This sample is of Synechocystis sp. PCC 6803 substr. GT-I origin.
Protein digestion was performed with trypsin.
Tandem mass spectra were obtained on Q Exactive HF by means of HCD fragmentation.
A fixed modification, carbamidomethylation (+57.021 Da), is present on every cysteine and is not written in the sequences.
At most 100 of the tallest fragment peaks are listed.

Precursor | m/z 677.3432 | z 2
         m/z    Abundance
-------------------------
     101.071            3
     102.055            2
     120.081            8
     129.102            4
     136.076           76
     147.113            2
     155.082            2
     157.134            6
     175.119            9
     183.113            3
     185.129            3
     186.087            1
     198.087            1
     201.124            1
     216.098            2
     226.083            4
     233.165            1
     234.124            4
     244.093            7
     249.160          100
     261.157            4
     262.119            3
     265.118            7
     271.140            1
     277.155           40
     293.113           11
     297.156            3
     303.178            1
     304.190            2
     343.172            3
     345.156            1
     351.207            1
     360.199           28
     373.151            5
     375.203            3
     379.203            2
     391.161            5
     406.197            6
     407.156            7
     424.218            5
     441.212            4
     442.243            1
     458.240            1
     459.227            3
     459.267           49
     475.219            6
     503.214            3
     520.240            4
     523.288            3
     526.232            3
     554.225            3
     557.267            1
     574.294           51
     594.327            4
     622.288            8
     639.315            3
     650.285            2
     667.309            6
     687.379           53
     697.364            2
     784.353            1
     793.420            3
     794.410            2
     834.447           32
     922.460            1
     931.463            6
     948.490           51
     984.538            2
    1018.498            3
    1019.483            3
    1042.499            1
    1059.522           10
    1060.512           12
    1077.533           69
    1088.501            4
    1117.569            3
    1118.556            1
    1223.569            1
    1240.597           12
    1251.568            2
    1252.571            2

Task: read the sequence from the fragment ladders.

Taking the precursor at m/z 677.3432 with its charge of 2+, we get a neutral mass of 1352.672 Da.

y series, read from the C-terminus, beginning at water plus a proton (19.018):
y1 175.119: +156.101 = R
y2 303.178: +128.059 = Q
y3 360.199: +57.021 = G
y4 459.267: +99.068 = V
y5 574.294: +115.027 = D
y6 687.379: +113.085 = L/I
y7 834.447: +147.068 = F
y8 948.490: +114.043 = N
y9 1077.533: +129.043 = E
y10 1240.597: +163.064 = Y
From the last y ion to the whole peptide (MH+): 113.08 = L/I

b ions read from the N-terminal end; the starting point is a proton (1.007):
b2 277.155: +276.148 = a gap that could be L/I + Y
b3 406.197: +129.042 = E
b4 520.240: +114.043 = N
b5 667.309: +147.069 = F

With a calculated mass of 1352.672 Da, LYENFIDVGQR is the matched peptide. These steps cannot tell L from I.

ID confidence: very strong, 99%
Identified fragments:
175.12,y1
303.18,y2
360.20,y3
459.27,y4
574.29,y5
687.38,y6
834.45,y7
948.49,y8
1077.53,y9
1240.60,y10
277.16,b2
406.20,b3
520.24,b4
667.31,b5
343.17,y3-NH3
442.24,y4-NH3
557.27,y5-NH3
931.46,y8-NH3
1059.52,y9-H2O
1060.51,y9-NH3
1223.57,y10-NH3
503.21,b4-NH3
650.29,b5-NH3
249.16,a2
639.32,a5
186.09,int. GQ
216.10,int. EN-CO
226.08,int. EN-H2O
234.12,int. NF-CO
244.09,int. EN
262.12,int. NF
265.12,int. YE-CO
293.11,int. YE
373.15,int. ENF-H2O
375.20,int. NFI
391.16,int. ENF
407.16,int. YEN
554.23,int. YENF
101.07,Imm-Q
102.06,Imm-E
120.08,Imm-F
136.08,Imm-Y